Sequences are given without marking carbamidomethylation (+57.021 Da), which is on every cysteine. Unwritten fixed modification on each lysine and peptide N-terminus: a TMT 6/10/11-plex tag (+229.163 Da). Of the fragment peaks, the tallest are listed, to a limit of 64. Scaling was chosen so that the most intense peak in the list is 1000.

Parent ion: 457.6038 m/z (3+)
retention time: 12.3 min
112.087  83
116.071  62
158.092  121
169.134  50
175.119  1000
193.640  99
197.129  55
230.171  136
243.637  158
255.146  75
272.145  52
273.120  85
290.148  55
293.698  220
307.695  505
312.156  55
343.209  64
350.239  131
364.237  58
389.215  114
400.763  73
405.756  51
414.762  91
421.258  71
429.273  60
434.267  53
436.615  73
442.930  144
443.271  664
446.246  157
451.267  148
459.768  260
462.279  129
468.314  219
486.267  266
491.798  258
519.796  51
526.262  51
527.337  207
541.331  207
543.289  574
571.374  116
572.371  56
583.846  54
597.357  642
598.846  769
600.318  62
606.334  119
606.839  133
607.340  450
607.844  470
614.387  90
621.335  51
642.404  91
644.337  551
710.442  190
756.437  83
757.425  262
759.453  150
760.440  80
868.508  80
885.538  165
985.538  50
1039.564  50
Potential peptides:
  RVEITGPVDR (99%)
Modifications: only the fixed ones
Mass error: +1.1 ppm
Intensity explained: 67%
Cleavages seen: 8 of 9
Source protein: Malate synthase (MS1, Q6X898)
Neutral mass: 1369.790 Da
Stretches of unproven order: V2-E3
Peaks accounted for:
175.119	y1
598.846	b9^2
443.271	b6^2
597.357	b3-17
543.289	y5
644.337	y6
307.695	b3^2
486.267	y4
757.425	y7
491.798	b7^2
468.314	b2-17
541.331	b8^2
710.442	b4-17
885.538	b6
243.637	y4^2
230.171	whole tag
158.092	y1-17
389.215	y3
193.640	b1^2
414.762	b5^2
614.387	b3
273.120	y2-17
112.087	imm(R-17)
868.508	b6-17
364.237	b4^2
290.148	y2
197.129	int. PV
312.156	int. PVD
434.267	b6-18^2
272.145	y5^2
405.756	b5-18^2
526.262	y5-17
169.134	int. PV-28
985.538	y9

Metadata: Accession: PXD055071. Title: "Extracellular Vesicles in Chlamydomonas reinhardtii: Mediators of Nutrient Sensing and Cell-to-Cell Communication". Biological source: Chlamydomonas reinhardtii. Recorded for this sample: material: extracellular vesicles from culture medium. Enzyme: trypsin. Mass spectrometer Orbitrap Fusion, fragmentation HCD.